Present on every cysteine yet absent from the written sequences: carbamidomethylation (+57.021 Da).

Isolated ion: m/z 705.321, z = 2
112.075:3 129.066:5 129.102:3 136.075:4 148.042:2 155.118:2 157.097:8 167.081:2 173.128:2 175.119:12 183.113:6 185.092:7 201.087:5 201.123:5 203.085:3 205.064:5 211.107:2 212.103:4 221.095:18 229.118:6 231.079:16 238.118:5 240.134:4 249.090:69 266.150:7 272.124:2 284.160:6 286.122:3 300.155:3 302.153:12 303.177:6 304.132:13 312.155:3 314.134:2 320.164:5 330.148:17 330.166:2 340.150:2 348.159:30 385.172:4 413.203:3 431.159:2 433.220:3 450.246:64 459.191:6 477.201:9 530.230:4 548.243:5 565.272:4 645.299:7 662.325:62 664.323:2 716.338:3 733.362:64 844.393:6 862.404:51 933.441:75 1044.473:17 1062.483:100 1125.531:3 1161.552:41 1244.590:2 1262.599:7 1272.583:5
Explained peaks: 129.066 [internal GA] | 173.128 [internal TV-CO] | 175.119 [y1+] | 183.113 [internal TV-H2O] | 185.092 [b2-CH4SO+] | 201.087 [internal EA] | 201.123 [internal TV] | 211.107 [internal VE-H2O] | 221.095 [a2+] | 229.118 [internal VE] | 231.079 [b2-H2O+] | 249.090 [b2+] | 272.124 [internal AEA] | 284.160 [b3-CH4SO+] | 300.155 [internal VEA] | 303.177 [y3+] | 312.155 [internal TVE-H2O] | 320.164 [a3+] | 330.148 [b3-H2O+] | 330.166 [internal TVE] | 348.159 [b3+] | 413.203 [b4-CH4SO+] | 433.220 [y4-NH3+] | 450.246 [y4+] | 459.191 [b4-H2O+] | 477.201 [b4+] | 530.230 [b5-H2O+] | 548.243 [b5+] | 565.272 [y5+] | 645.299 [y6-NH3+] | 662.325 [y6+] | 716.338 [y7-NH3+] | 733.362 [y7+] | 844.393 [y8-H2O+] | 862.404 [y8+] | 933.441 [y9+] | 1044.473 [y10-H2O+] | 1062.483 [y10+] | 1161.552 [y11+] | 1244.590 [y12-H2O+] | 1262.599 [y12+]
Top candidate: M[+15.9949]TVEAEAPDFGAR (firm)
Modified residues: oxidation on M1
Elemental formula: C59H92N16O22S
Monoisotopic mass: 1408.6293 Da
Matched intensity: 88%
Backbone bonds with an ion: 11 of 12
Precursor neutral mass: 1408.627 Da

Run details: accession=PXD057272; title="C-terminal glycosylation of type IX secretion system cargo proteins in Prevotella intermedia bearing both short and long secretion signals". Taxon: Prevotella intermedia ATCC 25611 = DSM 20706. The sample: strain: ATCC 25611; medium: brain-heart infusion and tryptic soy broth with hemin, vitamin K and cysteine; time: 24 h growth. The proteins had been digested by trypsin. Instrument | Orbitrap Fusion Lumos.